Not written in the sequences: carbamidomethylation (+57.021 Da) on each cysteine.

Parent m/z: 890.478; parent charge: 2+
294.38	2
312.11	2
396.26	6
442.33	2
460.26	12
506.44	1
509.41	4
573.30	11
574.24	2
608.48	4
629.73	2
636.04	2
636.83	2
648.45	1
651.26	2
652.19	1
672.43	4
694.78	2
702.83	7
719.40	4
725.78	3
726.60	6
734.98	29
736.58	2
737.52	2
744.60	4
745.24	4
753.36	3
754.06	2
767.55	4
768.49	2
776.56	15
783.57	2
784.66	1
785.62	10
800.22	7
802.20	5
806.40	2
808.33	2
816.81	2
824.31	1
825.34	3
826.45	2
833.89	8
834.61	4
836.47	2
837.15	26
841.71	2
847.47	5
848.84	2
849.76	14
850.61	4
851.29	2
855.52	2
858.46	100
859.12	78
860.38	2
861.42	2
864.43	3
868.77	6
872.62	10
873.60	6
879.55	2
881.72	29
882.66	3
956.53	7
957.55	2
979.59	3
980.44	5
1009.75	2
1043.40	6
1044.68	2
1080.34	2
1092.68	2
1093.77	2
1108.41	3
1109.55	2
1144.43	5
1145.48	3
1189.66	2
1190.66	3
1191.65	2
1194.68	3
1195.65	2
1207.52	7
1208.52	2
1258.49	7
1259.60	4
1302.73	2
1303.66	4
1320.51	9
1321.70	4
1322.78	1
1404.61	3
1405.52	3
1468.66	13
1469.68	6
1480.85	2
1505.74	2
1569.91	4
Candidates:
1) IPTPLNTSGVQVICM(+15.99)K(+6.02), probability 99%
PTMs: oxidation on M15 and a heavy SILAC label on K16; Molecular formula: C70[13C]6H132N20O24S2; Matched intensity: 33%; Protein match: AP-2 complex subunit mu (Ap2m1, P84091); Position in protein: 324-339; Taxon: Mus musculus; Measured neutral mass: 1778.941 Da; Order not fixed by the main ion series: P4-L5, G9-V10, M15-K16
Ion assignments:
y3	460.26
y4	573.30
y5	672.43
y6	800.22
y8	956.53
y9	1043.40
y10	1144.43
y11	1258.49
y13	1468.66
y13++	734.98
y14++	785.62
y15++	833.89
b10	980.44
b11	1108.41
b12	1207.52
b13	1320.51
b14	1480.85
y14-H2O++	776.56
b7-H2O	719.40
b9-NH3	864.43
b12-H2O	1189.66
b12-NH3	1190.66
b13-H2O	1302.73
b13-NH3	1303.66
y4 isotope	574.24
y8 isotope	957.55
b11 isotope	1109.55
y10 isotope	1145.48
b12-NH3 isotope	1191.65
b12 isotope	1208.52
y11 isotope	1259.60
b13 isotope	1321.70
y13 isotope	1469.68

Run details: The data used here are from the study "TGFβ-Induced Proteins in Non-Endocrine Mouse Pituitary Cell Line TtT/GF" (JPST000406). The sample comes from Mus musculus. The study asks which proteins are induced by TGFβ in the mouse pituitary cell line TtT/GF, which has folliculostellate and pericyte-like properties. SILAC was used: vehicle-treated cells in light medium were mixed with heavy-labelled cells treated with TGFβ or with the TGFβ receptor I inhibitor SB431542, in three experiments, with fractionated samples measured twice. Recorded for this sample: strain: TtT/GF; material: cultured cells; silac mix: vehicle (light) and TGFβ (heavy); fraction: fraction 24. Cleaved with trypsin. Acquisition instrument: LTQ Orbitrap. Low-resolution MS/MS; allow 0.5 m/z on fragment masses.